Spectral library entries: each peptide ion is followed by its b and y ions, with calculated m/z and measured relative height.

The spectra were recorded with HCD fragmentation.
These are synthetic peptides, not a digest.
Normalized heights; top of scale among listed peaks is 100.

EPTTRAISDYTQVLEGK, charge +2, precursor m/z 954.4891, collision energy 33
147.113 33 y1
204.134 100 y2
333.177 49 y3
446.261 53 y4
545.329 16 y5
618.299 13 b11++
682.328 17 b12++
889.968 43 y16++
971.479 56 b9
1134.543 21 b10
1235.590 38 b11
1363.649 49 b12
1462.717 27 b13
1575.801 39 b14
1704.844 26 b15

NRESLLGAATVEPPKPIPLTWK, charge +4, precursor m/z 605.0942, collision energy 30
147.113 8 y1
300.659 2 b5++
322.692 2 y5++
333.192 10 y2
357.201 3 b6++
385.711 7 b7++
421.230 9 b8++
427.760 2 y7++
434.240 8 y3
456.749 3 b9++
487.226 14 b4
491.808 1 y8++
507.272 3 b10++
540.334 2 y9++
547.324 1 y4
588.861 78 y10++
600.310 100 b5
644.377 38 y5
644.384 38 y18+++
653.382 12 y11++
702.916 15 y12++
713.394 31 b6
753.440 45 y13++
770.416 35 b7
788.958 39 y14++
824.477 10 y15++
841.453 18 b8
852.988 39 y16++
854.513 18 y7
909.530 3 y17++
912.490 5 b9
1013.537 2 b10
1079.661 4 y9
1176.714 18 y10
1305.757 2 y11

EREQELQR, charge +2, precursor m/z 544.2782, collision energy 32
175.119 100 y1
286.151 21 b2
303.178 23 y2
416.262 21 y3
479.757 44 y7++
543.252 10 b4
545.304 13 y4
672.295 30 b5
673.363 14 y5
785.379 16 b6
802.405 22 y6
913.437 18 b7

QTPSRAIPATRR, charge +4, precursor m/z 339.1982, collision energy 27
175.119 8 y1
200.791 1 y5+++
216.638 1 y3++
230.114 1 b2
252.156 1 y4++
300.682 27 y5++
314.198 2 y8+++
343.209 24 y9+++
357.224 1 y6++
375.560 100 y10+++
392.743 5 y7++
393.891 2 b11+++
409.242 8 y11+++
432.268 2 y3
503.305 2 y4
600.358 3 y5

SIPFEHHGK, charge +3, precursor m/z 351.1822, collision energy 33
147.113 26 y1
171.100 4 y3++
201.123 23 b2
204.134 41 y2
341.193 100 y3
377.685 10 y6++
426.212 16 y7++
478.252 27 y4
607.295 25 y5
754.363 49 y6

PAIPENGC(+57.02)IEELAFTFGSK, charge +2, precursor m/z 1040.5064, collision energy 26
147.113 1 y1
169.097 18 b2
234.145 1 y2
282.181 17 b3
291.166 3 y3
379.234 1 b4
438.235 3 y4
508.277 2 b5
539.282 5 y5
622.320 3 b6
679.341 1 b7
686.351 4 y6
757.388 5 y7
839.372 1 b8
851.393 9 y15++
870.472 2 y8
899.919 100 y16++
952.456 2 b9
956.461 12 y17++
999.515 22 y9
1128.557 5 y10
1241.641 2 y11
1323.625 1 b12
1458.693 3 y13
1541.730 1 b14
1572.736 2 y14
1798.832 7 y16

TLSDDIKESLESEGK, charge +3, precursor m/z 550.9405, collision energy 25
147.113 1 y1
204.134 2 y2
215.139 11 b2
302.171 1 b3
333.177 1 y3
420.209 1 y4
451.727 1 b8++
495.243 1 b9++
503.756 1 y9++
532.225 1 b5
549.251 1 y5
560.298 6 y10++
617.812 3 y11++
645.309 1 b6
662.336 1 y6
675.325 4 y12++
718.841 100 y13++
749.368 2 y7
775.383 6 y14++
878.410 3 y8
989.479 1 b9
1006.505 2 y9
1119.589 1 y10

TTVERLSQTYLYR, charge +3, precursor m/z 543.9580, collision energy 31
203.103 17 b2
307.668 1 y4++
338.182 5 y2
451.266 11 y3
458.248 1 b8++
508.772 2 b9++
587.315 2 b5
590.304 1 b10++
600.330 9 y9++
614.330 11 y4
664.852 28 y10++
714.386 100 y11++
715.377 36 y5
764.910 25 y12++
787.431 3 b7
843.436 3 y6
915.489 2 b8
930.468 2 y7

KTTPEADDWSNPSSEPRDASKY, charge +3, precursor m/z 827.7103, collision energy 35
182.081 28 y1
199.108 30 y3++
230.150 17 b2
310.176 24 y2
331.198 33 b3
397.208 7 y3
418.717 12 y7++
468.245 10 y4
526.754 3 y9++
557.293 12 b5
566.251 2 b10++
570.270 8 y10++
583.272 2 y5
618.796 53 y11++
628.330 8 b6
675.818 6 y12++
719.334 4 y13++
739.373 4 y6
743.357 19 b7
812.374 8 y14++
836.426 100 y7
858.384 60 b8
927.400 14 y16++
962.919 3 y17++
965.469 13 y8
1027.440 3 y18++
1044.463 10 b9
1052.501 33 y9
1075.967 14 y19++
1086.477 3 b20++
1131.495 11 b10
1139.533 33 y10
1236.585 76 y11
1245.538 13 b11
1350.628 9 y12
1437.661 7 y13

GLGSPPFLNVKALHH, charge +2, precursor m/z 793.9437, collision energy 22
156.077 12 y1
171.113 1 b2
228.134 1 b3
293.136 4 y2
315.166 7 b4
406.220 1 y3
412.219 4 b5
477.257 3 y4
605.352 2 y5
636.864 100 y11++
656.340 2 b7
680.380 6 y12++
708.891 13 y13++
716.409 12 b14++
765.433 2 y14++
769.424 3 b8
818.463 4 y7
931.547 2 y8
982.536 2 b10
1110.631 2 b11
1175.668 6 y10
1272.721 13 y11
1294.752 5 b13
1431.811 8 b14

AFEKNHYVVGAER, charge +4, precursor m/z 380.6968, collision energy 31
175.119 48 y1
188.103 5 y3++
216.614 2 y4++
219.113 12 b2
304.162 43 y2
348.155 2 b3
364.180 18 b6++
375.199 23 y3
406.208 2 b11+++
432.220 100 y4
445.711 21 b7++
476.250 2 b4
495.246 7 b8++
531.289 9 y5
573.291 2 b10++
727.352 37 b6
793.420 1 y7
890.416 3 b7

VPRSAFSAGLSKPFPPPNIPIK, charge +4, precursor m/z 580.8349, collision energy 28
147.113 24 y1
260.197 7 y2
357.250 24 y3
389.745 8 y7++
401.228 2 b12+++
408.722 6 b8++
437.233 6 b9++
438.271 35 y8++
493.775 9 b10++
511.299 15 b5
537.291 4 b11++
560.332 5 y10++
601.338 6 b12++
624.379 8 y11++
649.864 7 b13++
658.367 28 b6
667.895 17 y12++
681.429 59 y6
723.399 100 b14++
724.437 21 y13++
741.088 28 y21+++
745.399 26 b7
752.948 88 y14++
771.925 7 b15++
778.482 61 y7
788.466 30 y15++
831.983 22 y16++
873.458 14 b9
875.535 26 y8
986.542 9 b10
1073.574 6 b11
1119.656 34 y10